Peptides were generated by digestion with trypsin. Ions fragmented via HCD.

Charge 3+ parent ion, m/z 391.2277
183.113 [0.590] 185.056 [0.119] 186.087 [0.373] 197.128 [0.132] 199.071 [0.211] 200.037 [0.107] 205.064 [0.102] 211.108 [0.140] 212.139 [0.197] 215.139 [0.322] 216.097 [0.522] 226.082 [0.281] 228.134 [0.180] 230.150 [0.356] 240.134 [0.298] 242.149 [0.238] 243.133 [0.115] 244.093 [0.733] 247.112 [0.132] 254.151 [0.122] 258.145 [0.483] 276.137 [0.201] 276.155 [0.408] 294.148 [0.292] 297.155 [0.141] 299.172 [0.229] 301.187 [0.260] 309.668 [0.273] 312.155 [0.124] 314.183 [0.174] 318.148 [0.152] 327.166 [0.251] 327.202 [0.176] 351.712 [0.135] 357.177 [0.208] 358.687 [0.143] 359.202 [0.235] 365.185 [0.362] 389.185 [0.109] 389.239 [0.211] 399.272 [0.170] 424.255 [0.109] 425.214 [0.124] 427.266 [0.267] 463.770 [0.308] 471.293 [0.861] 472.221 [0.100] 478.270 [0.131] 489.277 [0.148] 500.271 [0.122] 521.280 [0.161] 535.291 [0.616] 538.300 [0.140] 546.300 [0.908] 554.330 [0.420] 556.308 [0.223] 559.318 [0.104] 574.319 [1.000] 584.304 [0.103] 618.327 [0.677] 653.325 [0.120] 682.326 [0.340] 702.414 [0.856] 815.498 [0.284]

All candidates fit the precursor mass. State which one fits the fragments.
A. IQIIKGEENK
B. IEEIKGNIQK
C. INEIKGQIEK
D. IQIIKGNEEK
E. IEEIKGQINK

C - INEIKGQIEK.

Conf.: 0.99
Peaks accounted for: 276.155 is y2, 389.239 is y3, 574.319 is y5, 702.414 is y6, 351.712 is y6++, 815.498 is y7, 228.134 is b2, 357.177 is b3, 258.145 is y2-H2O, 500.271 is y4-NH3, 556.308 is y5-H2O, 463.770 is y8-H2O++, 521.280 is y9-NH3++, 211.108 is b2-NH3, 299.172 is int. GQI, 314.183 is int. KGQ, 427.266 is int. IKGQ
Probably co-isolated: VM[Oxidation]GLAM[Oxidation]K, 2+, precursor 391.20. Ions: 247.112 is b2, 294.148 is y2, 365.185 is y3, 478.270 is y4, 535.291 is y5, 682.326 is y6